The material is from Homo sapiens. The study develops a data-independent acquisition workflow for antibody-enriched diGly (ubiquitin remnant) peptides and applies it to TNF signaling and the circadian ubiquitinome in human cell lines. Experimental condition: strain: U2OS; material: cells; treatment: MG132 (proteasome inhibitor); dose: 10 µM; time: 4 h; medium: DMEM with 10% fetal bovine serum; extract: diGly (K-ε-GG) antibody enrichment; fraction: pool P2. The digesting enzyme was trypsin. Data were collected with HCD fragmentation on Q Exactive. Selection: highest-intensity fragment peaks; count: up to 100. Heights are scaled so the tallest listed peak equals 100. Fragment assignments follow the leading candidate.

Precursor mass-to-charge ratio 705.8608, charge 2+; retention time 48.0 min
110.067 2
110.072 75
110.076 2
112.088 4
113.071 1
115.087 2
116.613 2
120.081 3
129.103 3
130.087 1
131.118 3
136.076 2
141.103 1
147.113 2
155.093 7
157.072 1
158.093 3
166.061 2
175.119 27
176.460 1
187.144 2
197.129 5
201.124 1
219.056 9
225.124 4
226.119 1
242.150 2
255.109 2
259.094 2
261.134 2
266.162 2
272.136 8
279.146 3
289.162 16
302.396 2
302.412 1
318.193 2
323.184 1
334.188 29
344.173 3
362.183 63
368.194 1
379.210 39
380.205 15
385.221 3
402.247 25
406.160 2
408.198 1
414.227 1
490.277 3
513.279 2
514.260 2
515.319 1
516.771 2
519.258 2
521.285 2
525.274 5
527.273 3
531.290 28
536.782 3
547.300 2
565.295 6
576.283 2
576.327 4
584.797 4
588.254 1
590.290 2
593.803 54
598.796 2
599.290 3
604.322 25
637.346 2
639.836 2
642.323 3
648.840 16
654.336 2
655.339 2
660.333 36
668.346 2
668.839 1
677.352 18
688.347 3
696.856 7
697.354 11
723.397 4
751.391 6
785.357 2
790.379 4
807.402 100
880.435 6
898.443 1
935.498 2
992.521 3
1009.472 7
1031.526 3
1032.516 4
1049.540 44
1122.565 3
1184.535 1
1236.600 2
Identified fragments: 175.119 y1, 289.162 y2, 402.247 y3, 531.290 y4, 660.333 y5, 807.402 y6, 1049.540 y7, 525.274 y7^2, 593.803 y8^2, 225.124 b2, 362.183 b3, 604.322 b4, 751.391 b5, 880.435 b6, 1009.472 b7, 1122.565 b8, 1236.600 b9, 158.093 y1-NH3, 272.136 y2-NH3, 385.221 y3-NH3, 513.279 y4-H2O, 514.260 y4-NH3, 642.323 y5-H2O, 790.379 y6-NH3, 1031.526 y7-H2O, 1032.516 y7-NH3, 584.797 y8-H2O^2, 344.173 b3-H2O, 197.129 a2, 334.188 a3, 576.327 a4, 723.397 a5, 696.856 p-H2O^2, 697.354 p-NH3^2, 259.094 internal EE, 380.205 internal HK[+114.0429], 406.160 internal FEE, 519.258 internal K[+114.0429]FE, 527.273 internal HK[+114.0429]F, 110.072 Imm-H, 112.088 Imm-R-NH3, 120.081 Imm-F
Interpretation: [-17.0265]-QIHK[+114.0429]FEELNR (near certain, 99%)
Formula: C62H95N19O19
Calculated monoisotopic mass: 1409.7052 Da
Bond coverage: 8 of 9
Protein match: Eukaryotic translation initiation factor 3 subunit L (EIF3L, Q9Y262)
Species: Homo sapiens
Order not fixed by the main ion series: Q1-I2